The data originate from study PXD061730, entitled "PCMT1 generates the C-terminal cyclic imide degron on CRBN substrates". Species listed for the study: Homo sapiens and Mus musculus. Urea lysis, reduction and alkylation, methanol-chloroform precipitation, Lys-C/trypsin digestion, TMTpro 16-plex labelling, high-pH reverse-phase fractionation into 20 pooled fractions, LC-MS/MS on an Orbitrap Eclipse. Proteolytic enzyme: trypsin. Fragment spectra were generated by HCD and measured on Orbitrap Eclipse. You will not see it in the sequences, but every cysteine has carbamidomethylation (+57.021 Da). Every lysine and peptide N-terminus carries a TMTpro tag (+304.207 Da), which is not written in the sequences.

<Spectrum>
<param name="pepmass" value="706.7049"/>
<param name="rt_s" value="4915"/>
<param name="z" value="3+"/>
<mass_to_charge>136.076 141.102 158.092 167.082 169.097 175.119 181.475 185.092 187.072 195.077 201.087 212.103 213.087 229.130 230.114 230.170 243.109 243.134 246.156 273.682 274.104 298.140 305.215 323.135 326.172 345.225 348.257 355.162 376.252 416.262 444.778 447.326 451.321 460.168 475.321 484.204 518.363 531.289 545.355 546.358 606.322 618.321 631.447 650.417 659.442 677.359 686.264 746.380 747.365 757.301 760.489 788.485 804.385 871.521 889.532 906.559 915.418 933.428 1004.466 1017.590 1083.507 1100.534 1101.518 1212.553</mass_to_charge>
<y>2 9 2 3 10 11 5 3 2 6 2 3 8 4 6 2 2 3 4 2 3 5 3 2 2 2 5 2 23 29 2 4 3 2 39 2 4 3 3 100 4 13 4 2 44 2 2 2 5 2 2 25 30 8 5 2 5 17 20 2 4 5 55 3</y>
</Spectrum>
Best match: AVAIETQPAQ(deam)GESDAVAR
Probability correct: 99%
Modified residues: deamidation on Q10; Error: +0.2 ppm; Intensity explained: 88%; Backbone bonds with an ion: 17 of 17; From protein: Microtubule-associated protein 6 (Map6, Q7TSJ2); Protein's organism: Mus musculus; Precursor neutral mass: 2117.093 Da
Peak annotations: 141.102 -> PA-28 internal, 158.092 -> y1-17, 169.097 -> PA internal, 175.119 -> y1, 187.072 -> Q(deam)G internal, 201.087 -> AQ(deam) internal, 212.103 -> TQ-18 internal, 229.130 -> y2-17, 230.114 -> TQ internal, 243.134 -> IE internal, 246.156 -> y2, 274.104 -> GES internal, 298.140 -> PAQ(deam) internal, 305.215 -> tag ion, 345.225 -> y3, 348.257 -> a1, 355.162 -> PAQ(deam)G internal, 376.252 -> b1, 416.262 -> y4, 447.326 -> a2, 475.321 -> b2, 484.204 -> PAQ(deam)GE internal, 518.363 -> a3, 531.289 -> y5, 546.358 -> b3, 618.321 -> y6, 631.447 -> a4, 659.442 -> b4, 747.365 -> y7, 760.489 -> a5, 788.485 -> b5, 804.385 -> y8, 871.521 -> b6-18, 889.532 -> b6, 915.418 -> y9-18, 933.428 -> y9, 1004.466 -> y10, 1017.590 -> b7, 1083.507 -> y11-18, 1101.518 -> y11, 1212.553 -> y12-17